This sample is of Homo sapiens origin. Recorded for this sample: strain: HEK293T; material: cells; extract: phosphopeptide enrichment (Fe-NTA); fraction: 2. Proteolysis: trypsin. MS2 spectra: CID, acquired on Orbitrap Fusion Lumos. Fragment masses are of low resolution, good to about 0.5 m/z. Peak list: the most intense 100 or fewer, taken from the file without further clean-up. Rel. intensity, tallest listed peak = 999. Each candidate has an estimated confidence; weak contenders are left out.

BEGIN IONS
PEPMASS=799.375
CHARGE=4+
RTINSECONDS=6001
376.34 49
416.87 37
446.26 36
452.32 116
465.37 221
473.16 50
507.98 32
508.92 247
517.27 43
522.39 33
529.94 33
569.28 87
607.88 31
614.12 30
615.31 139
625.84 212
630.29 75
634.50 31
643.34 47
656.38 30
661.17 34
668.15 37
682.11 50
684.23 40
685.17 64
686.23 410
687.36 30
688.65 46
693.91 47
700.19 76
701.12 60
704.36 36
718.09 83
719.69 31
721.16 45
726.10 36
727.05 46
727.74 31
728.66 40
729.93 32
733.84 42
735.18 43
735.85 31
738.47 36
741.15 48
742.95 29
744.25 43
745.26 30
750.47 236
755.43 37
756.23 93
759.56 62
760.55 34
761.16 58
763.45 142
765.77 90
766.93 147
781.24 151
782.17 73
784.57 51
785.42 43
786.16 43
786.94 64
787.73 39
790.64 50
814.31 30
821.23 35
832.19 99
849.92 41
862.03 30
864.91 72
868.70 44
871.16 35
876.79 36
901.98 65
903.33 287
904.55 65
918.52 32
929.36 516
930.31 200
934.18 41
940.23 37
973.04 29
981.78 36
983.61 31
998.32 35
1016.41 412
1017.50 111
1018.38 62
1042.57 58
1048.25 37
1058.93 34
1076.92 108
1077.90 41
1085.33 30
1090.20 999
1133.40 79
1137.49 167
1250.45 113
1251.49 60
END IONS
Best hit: [TMT6plex]-AEAESDALPDDT[Phospho]VIESEALPSDIAAEAR, likely, 70%; or [TMT6plex]-AEAESDALPDDTVIES[Phospho]EALPSDIAAEAR, unlikely, 20%
Source protein: ATP-dependent RNA helicase DDX24 (DDX24, Q9GZR7) | Protein positions: 291-318 | Taxon: Homo sapiens | Observed mass: 3193.471 Da
Peak assignments, taking the likeliest candidate:
* 517.27 = y5
* 929.36 = y9
* 465.37 = y9^2+
* 1090.20 = y20^2+
* 903.33 = b7
* 452.32 = b7^2+
* 1016.41 = b8
* 508.92 = b8^2+
* 1076.92 = b18^2+
* 1137.49 = y21-18^2+
* 763.45 = b13-98^2+
* 473.16 = a3
* 832.19 = y8 or b6
* 930.31 = y9 iso1
* 1017.50 = b8 iso1